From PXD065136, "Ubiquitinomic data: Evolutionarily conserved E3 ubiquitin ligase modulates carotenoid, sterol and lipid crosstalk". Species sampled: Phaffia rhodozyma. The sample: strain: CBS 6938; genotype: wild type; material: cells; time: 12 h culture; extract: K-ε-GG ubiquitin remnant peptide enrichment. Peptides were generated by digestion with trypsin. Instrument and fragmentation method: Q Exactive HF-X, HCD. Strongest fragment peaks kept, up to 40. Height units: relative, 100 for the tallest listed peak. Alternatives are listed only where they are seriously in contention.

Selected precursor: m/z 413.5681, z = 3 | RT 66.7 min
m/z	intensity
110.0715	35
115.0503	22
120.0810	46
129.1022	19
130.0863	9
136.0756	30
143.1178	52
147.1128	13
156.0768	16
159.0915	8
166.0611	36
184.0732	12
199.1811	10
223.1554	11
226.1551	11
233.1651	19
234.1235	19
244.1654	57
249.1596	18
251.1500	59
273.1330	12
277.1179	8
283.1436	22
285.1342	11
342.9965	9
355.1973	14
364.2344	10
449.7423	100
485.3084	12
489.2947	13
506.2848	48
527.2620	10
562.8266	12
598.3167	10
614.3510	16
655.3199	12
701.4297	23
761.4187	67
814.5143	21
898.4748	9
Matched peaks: 147.1128 (y1 +K); 244.1654 (y2 +P); 485.3084 (y4 +IQ); 614.3510 (y5 +E); 761.4187 (y6 +F); 898.4748 (y7 +H); 449.7423 (y7^2); 506.2848 (y8^2 +I); 562.8266 (y9^2 +I); 115.0503 (b2 +GG); 129.1022 (y1-H2O); 130.0863 (y1-NH3); 226.1551 (y2-H2O); 355.1973 (y3-NH3); 223.1554 (int. IH-CO); 251.1500 (int. IH); 277.1179 (int. FE); 285.1342 (int. HF); 364.2344 (int. IIH); 527.2620 (int. IHFE); 110.0715 (imm. H); 120.0810 (imm. F)
ID: GGIIHFEIQPK (prob. 0.99)
Chemical formula: C58H91N15O15
Theoretical neutral mass: 1237.6819 Da
Mass error: +0.5 ppm
Explained intensity: 64%
Cleavages seen: 8 of 10
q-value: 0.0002
Taxon: Phaffia rhodozyma